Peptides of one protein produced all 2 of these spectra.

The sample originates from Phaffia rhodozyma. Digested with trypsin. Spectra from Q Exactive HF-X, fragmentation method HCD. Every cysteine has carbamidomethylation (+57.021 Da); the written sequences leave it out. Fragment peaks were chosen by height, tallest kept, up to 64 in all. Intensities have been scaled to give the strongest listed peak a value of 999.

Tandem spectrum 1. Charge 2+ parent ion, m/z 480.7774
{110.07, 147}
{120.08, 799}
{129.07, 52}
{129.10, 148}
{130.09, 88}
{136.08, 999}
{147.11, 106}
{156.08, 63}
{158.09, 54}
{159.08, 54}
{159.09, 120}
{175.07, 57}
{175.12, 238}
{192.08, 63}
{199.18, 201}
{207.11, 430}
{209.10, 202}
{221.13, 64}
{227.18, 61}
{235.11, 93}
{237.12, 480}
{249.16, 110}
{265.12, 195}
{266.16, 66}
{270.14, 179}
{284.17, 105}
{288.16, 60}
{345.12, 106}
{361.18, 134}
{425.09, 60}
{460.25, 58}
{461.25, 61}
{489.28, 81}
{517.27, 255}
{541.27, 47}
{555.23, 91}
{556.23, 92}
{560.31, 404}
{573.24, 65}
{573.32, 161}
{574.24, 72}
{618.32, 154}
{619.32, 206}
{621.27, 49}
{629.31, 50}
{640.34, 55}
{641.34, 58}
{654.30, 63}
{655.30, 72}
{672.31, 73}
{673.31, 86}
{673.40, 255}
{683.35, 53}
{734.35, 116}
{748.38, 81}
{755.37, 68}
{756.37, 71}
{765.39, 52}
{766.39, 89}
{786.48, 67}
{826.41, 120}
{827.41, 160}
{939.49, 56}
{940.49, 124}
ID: SSLIANISR
Conf.: almost certain
Fragment annotation:
y5: 560.31
y6: 673.40
y1: 175.12
b3-H2O: 270.14
y4: 489.28
y7: 786.48
b3: 288.16
b2: 175.07
y1-NH3: 158.09
Probably co-isolated: AHGGYSVFTGVGER, 3+, precursor 479.57. Ions: b2 209.10, y3 361.18, y4 460.25, y5 517.27, b6 573.24, y6 618.32, b7 672.31, y7 765.39

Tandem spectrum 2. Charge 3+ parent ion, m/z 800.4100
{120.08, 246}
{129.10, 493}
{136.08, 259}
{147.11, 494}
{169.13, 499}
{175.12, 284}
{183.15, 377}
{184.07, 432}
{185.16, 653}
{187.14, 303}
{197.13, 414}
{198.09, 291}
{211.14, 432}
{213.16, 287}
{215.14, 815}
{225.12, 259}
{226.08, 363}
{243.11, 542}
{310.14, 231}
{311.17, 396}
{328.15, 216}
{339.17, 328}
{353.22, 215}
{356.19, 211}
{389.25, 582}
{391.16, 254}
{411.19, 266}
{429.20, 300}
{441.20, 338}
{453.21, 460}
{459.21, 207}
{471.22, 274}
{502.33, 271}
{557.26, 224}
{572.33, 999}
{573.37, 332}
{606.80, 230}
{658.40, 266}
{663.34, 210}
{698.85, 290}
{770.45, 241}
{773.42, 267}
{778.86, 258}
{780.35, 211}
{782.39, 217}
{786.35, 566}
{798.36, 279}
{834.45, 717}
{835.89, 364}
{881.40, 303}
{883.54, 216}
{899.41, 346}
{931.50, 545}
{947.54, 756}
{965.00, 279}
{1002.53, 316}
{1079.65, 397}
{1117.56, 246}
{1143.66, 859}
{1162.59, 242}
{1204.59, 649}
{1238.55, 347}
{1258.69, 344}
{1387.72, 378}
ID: QNLDPTETIEDPVLNM[Oxidation]ALK[GG]K
Conf.: almost certain
Fragment annotation:
y9^2: 572.33
y9: 1143.66
int. TI: 215.14
y7: 947.54
y6: 834.45
int. VL-CO: 185.16
y2: 389.25
b2: 243.11
int. PV-CO: 169.13
y1: 147.11
y1-H2O: 129.10
b4-H2O: 453.21
int. PV: 197.13
y9-CH4SO: 1079.65
y11: 1387.72
b2-NH3: 226.08
b11-H2O: 1238.55
b8: 899.41
y10: 1258.69
y4: 573.37
b3-NH3: 339.17
int. TI-CO: 187.14
b8-H2O: 881.40
int. PTET: 429.20
int. VL: 213.16
b7: 798.36
y16^2: 965.00
b4: 471.22
y3: 502.33
y6-CH4SO: 770.45
int. PTE-H2O: 310.14
int. PTE: 328.15
y7-CH4SO: 883.54
b7-H2O: 780.35
b3: 356.19
int. TIED: 459.21

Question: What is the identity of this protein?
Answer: Multidrug resistance-associated abc transporter (A0A0F7SL25).